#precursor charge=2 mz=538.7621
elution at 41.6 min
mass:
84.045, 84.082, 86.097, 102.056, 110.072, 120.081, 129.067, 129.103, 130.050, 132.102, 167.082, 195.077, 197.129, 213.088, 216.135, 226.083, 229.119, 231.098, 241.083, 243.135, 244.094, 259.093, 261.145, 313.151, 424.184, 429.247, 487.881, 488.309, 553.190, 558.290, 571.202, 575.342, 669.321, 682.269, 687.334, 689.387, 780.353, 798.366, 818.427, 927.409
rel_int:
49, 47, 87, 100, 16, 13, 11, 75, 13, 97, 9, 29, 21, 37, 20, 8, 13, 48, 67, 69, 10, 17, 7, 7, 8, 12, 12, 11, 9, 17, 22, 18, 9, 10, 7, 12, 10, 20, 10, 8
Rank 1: EEENSKVEL
Posterior probability: 99%
Modified residues: none
Mass error: +5.9 ppm
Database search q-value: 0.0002
From protein: Protein CASC3 (CASC3, O15234)
Position in protein: 107-115
Organism: Homo sapiens
Stretches of unproven order: K6-V7
Fragment assignments:
102.06	a1
132.10	y1
86.10	immonium L/I
243.14	y2-H2O
241.08	b2-H2O
84.05	immonium E-H2O
231.10	a2
84.08	immonium K-NH3
571.20	b5-H2O
798.37	b7-H2O
216.14	int. SK
575.34	y5
259.09	b2
229.12	int. VE
429.25	int. NSKV
689.39	y6
488.31	y4
818.43	y7
244.09	int. EN
927.41	b8-H2O
226.08	int. EN-H2O
261.15	y2

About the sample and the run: The sample under study is from Homo sapiens. HLA-I complexes immunoprecipitated with cross-linked W6/32 antibody from 10^8 cells, C18 desalting, iRT spike-in; Easy-nLC 1200 with 450 mm C18 column, 120 min gradient, Q Exactive HF-X, DDA Top20 and DIA. Recorded for this sample: strain: HAP1; material: cultured cells; extract: HLA class I immunopeptides (W6/32 immunoprecipitation). Keep in mind that nobody digested this sample with a protease before measuring it. Fragmentation was carried out by HCD.